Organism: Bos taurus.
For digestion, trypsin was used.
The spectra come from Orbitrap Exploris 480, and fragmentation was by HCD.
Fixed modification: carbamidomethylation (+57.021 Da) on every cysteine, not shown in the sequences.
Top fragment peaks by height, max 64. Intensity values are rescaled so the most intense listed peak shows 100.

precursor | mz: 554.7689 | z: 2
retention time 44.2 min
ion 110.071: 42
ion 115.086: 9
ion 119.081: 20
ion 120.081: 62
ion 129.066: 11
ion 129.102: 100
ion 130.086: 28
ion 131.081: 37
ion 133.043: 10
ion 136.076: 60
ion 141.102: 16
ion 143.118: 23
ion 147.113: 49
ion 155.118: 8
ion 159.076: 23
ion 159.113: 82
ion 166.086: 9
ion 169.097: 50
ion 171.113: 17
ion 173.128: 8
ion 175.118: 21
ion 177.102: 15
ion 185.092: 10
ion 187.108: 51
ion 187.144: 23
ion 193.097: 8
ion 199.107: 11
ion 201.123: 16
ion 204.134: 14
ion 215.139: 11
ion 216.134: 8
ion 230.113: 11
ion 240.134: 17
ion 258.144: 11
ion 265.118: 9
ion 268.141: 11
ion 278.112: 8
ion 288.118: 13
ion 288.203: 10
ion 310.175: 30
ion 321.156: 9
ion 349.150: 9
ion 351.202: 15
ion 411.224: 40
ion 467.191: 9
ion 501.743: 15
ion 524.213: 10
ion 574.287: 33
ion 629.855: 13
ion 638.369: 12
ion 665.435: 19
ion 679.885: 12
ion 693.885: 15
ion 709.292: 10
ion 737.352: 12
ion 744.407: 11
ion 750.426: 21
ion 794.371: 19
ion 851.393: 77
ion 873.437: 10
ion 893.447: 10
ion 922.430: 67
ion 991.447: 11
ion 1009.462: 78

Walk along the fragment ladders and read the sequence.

The precursor ion at m/z 554.7689 carries charge 2+, so its neutral mass is 1107.523 Da.

y fragments, read from the C-terminus, starting with one water and one proton (19.018):
y1 147.113: +128.095 = K
y2 310.175: +163.062 = Y
y3 411.224: +101.049 = T
y4 574.287: +163.063 = Y
y5 737.352: +163.065 = Y
y6 794.371: +57.019 = G
y7 851.393: +57.022 = G
y8 922.430: +71.037 = A
y9 1009.462: +87.032 = S
What remains between the final y ion and the whole peptide (MH+)? 99.07 = V

b series from the N-terminal end, starting value H+ (1.007):
b2 187.108: +186.101 = a gap consistent with S + V
b3 258.144: +71.036 = A

The matched peptide is VSAGGYYTYK, calculated mass 1107.524 Da.

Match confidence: 99%
Peaks accounted for:
129.066	AG internal
129.102	y1-H2O
130.086	y1-NH3
131.081	SA-CO internal
136.076	Y immonium
147.113	y1
159.076	SA internal
159.113	a2
169.097	b2-H2O
187.108	b2
240.134	b3-H2O
258.144	b3
265.118	YT internal
278.112	GGY internal
310.175	y2
349.150	AGGY internal
411.224	y3
574.287	y4
737.352	y5
794.371	y6
851.393	y7
922.430	y8
991.447	y9-H2O
1009.462	y9